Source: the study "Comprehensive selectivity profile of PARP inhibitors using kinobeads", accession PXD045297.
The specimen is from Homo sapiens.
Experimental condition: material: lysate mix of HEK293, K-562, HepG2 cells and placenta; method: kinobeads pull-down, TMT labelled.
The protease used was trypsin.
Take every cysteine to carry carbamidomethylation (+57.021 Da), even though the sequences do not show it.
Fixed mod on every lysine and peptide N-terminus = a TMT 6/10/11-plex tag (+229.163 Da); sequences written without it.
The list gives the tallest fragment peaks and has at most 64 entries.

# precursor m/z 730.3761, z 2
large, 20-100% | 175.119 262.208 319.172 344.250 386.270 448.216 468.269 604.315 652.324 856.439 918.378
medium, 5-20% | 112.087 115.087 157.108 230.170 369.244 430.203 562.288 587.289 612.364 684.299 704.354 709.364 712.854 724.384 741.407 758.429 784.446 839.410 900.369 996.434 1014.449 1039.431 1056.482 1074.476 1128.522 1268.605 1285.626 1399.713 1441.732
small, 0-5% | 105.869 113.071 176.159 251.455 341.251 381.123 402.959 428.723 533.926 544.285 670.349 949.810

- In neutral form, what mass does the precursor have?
  Take the m/z, subtract 1.00728, multiply what remains by 2, and you get 1458.738 Da.

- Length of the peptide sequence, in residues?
  It has 10 residues.

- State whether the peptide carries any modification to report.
  Negative.

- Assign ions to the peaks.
  y1 +R 175.119
y3 +SG 319.172
y4 +E 448.216
y5 +R 604.315
y9 1074.476
b1 +R 386.270
b3 +PE 612.364
b4 +E 741.407
b5 +D 856.439
b5(2+) 428.723
b9 1285.626
y1-18 157.108
y4-18 430.203
y5-17 587.289
b4-17 724.384
b5-17 839.410
b7-18(2+) 562.288
b9-17 1268.605
immonium R-17 112.087
cleaved tag 230.170

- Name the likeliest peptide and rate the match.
  RPEEDRESGR (0.99)